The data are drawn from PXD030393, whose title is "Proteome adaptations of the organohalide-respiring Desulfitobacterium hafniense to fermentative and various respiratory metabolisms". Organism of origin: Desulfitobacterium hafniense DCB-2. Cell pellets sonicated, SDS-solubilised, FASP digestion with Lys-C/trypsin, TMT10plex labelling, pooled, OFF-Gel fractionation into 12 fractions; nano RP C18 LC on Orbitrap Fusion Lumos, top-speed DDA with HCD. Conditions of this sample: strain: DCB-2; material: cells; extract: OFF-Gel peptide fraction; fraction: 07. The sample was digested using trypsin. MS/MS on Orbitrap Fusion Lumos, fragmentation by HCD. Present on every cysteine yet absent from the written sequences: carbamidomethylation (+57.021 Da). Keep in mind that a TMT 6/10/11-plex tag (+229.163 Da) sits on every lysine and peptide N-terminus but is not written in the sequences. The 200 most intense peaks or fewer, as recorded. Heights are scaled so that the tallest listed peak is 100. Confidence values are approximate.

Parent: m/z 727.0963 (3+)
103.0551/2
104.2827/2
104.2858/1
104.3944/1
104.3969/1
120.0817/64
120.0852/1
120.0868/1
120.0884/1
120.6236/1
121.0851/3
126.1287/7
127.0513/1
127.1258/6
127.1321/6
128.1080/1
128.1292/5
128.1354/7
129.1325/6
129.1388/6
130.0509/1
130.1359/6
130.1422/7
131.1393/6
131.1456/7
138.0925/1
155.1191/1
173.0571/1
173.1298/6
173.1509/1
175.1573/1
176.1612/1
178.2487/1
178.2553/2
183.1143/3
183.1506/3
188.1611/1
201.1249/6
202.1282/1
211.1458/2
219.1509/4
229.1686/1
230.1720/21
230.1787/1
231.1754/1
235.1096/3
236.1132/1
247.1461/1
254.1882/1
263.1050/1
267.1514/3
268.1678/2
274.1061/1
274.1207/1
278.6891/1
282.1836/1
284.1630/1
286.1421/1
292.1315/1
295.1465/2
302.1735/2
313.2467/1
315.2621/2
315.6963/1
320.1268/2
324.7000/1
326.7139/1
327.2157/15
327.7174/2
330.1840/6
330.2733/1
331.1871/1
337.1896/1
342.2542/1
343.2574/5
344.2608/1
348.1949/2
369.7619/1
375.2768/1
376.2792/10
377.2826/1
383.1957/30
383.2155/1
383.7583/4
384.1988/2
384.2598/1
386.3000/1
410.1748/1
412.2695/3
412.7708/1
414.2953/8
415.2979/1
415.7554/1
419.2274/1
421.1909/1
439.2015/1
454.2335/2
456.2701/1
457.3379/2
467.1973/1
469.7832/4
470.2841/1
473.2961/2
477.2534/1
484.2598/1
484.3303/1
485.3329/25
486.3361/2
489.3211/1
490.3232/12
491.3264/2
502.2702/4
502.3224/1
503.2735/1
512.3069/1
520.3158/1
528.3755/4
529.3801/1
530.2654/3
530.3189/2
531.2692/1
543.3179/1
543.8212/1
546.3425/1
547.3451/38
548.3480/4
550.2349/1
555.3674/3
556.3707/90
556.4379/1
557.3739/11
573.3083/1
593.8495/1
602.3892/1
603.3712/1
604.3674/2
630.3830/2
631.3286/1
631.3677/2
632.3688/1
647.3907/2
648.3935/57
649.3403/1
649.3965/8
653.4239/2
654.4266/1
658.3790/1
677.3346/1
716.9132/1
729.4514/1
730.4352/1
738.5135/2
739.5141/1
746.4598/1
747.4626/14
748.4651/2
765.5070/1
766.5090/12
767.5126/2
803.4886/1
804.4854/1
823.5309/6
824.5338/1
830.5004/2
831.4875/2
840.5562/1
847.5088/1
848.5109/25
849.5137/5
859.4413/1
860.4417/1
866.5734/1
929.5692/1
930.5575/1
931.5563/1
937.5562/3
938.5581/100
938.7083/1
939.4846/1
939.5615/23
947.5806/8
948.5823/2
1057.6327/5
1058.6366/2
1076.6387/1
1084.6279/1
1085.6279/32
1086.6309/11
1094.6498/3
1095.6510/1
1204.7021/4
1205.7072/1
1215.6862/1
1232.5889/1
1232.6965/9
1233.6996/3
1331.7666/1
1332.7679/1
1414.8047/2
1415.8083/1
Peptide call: LAAAPLGDFFVTVTGNK
Probability: 0.99
Runners-up: -
Calculated mass: 2178.2454 Da
Error: +9.9 ppm
Share of listed intensity explained: 89%
Backbone bonds with an ion: 16 of 16
Observed mass: 2178.267 Da
Termini: one end was not made by the enzyme
Assignments: 376.2792 is y1; 490.3232 is y2; 547.3451 is y3; 648.3935 is y4; 324.7000 is y4++; 747.4626 is y5; 848.5109 is y6; 947.5806 is y7; 1094.6498 is y8; 343.2574 is b1; 414.2953 is b2; 485.3329 is b3; 556.3707 is b4; 653.4239 is b5; 766.5090 is b6; 823.5309 is b7; 938.5581 is b8; 1085.6279 is b9; 1232.6965 is b10; 1331.7666 is b11; 473.2961 is y2-NH3; 530.3189 is y3-NH3; 630.3830 is y4-H2O; 631.3677 is y4-NH3; 315.6963 is y4-H2O++; 729.4514 is y5-H2O; 730.4352 is y5-NH3; 830.5004 is y6-H2O; 831.4875 is y6-NH3; 415.7554 is y6-H2O++; 929.5692 is y7-H2O; 930.5575 is y7-NH3; 1076.6387 is y8-H2O; 1414.8047 is b12-H2O; 315.2621 is a1; 386.3000 is a2; 457.3379 is a3; 528.3755 is a4; 738.5135 is a6; 1057.6327 is a9; 1204.7021 is a10; 173.0571 is internal GD; 173.1298 is internal VT-CO; 183.1143 is internal VT-H2O; 183.1506 is internal PL-CO; 201.1249 is internal VT; 211.1458 is internal PL; 219.1509 is internal FV-CO; 235.1096 is internal DF-CO; 247.1461 is internal FV; 263.1050 is internal DF; 267.1514 is internal FF-CO; 268.1678 is internal PLG; 282.1836 is internal APL; 284.1630 is internal TVT-H2O; 286.1421 is internal LGD; 295.1465 is internal FF; 302.1735 is internal TVT; 320.1268 is internal GDF; 330.1840 is internal FVT-H2O; 348.1949 is internal FVT; 383.1957 is internal PLGD; 410.1748 is internal DFF; 467.1973 is internal GDFF; 530.2654 is internal PLGDF; 677.3346 is internal PLGDFF; 120.0817 is imm F; 230.1720 is whole tag; 126.1287 is reporter; 127.1258 is reporter; 127.1321 is reporter; 128.1292 is reporter; 128.1354 is reporter; 129.1325 is reporter; 129.1388 is reporter; 130.1359 is reporter; 130.1422 is reporter; 131.1393 is reporter; 131.1456 is reporter; 202.1282 is internal VT 13C; 231.1754 is whole tag 13C; 236.1132 is internal DF-CO 13C; 331.1871 is internal FVT-H2O 13C; 344.2608 is b1 13C; 377.2826 is y1 13C; 384.1988 is internal PLGD 13C; 415.2979 is b2 13C; 486.3361 is b3 13C; 491.3264 is y2 13C; 529.3801 is a4 13C; 531.2692 is internal PLGDF 13C; 548.3480 is y3 13C; 557.3739 is b4 13C; 632.3688 is y4-NH3 13C; 649.3965 is y4 13C; 654.4266 is b5 13C; 739.5141 is a6 13C; 748.4651 is y5 13C; 767.5126 is b6 13C; 824.5338 is b7 13C; 849.5137 is y6 13C; 931.5563 is y7-NH3 13C; 939.5615 is b8 13C; 948.5823 is y7 13C; 1058.6366 is a9 13C; 1086.6309 is b9 13C; 1095.6510 is y8 13C; 1205.7072 is a10 13C; 1233.6996 is b10 13C; 1332.7679 is b11 13C; 1415.8083 is b12-H2O 13C